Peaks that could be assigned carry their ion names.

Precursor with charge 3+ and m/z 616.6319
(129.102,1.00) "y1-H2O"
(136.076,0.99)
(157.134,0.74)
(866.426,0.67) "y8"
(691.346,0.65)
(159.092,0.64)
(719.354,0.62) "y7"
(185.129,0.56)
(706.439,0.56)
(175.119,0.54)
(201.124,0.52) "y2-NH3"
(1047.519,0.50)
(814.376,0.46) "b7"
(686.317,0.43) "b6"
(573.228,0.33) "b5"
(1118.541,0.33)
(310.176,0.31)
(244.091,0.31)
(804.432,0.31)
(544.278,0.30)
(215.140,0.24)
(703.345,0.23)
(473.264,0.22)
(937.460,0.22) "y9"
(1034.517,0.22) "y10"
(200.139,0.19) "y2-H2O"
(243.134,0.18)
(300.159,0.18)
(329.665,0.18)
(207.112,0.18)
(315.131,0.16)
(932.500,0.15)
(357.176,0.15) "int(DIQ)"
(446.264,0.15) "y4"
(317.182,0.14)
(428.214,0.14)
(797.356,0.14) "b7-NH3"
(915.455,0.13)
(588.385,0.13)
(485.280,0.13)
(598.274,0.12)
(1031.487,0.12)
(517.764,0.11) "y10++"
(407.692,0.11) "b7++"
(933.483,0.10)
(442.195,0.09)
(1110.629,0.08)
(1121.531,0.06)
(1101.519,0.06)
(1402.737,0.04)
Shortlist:
#1 [-17.0265]-QMSKDIQPAFSADDIAK [probable, 90%]
Mass error: -1.8 ppm; Species: Mus musculus; Measured neutral mass: 1846.874 Da; Order not fixed by the main ion series: Q1-D5, S11-D13, D14-K17
Another precursor seems to contribute: LADQIFAYYK/2 at m/z 616.32, with 185.129 b2, 310.176 y2, 428.214 b4, 544.278 y4, 691.346 y5, 804.432 y6, 1047.519 y8

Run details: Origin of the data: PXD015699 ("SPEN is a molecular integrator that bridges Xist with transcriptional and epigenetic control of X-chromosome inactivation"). Taxon: Mus musculus. Experimental condition: material: nuclear extract; extract: GFP-trap immunoprecipitate. Protease used: trypsin. Tandem mass spectra were obtained on Q Exactive HF-X by means of HCD fragmentation.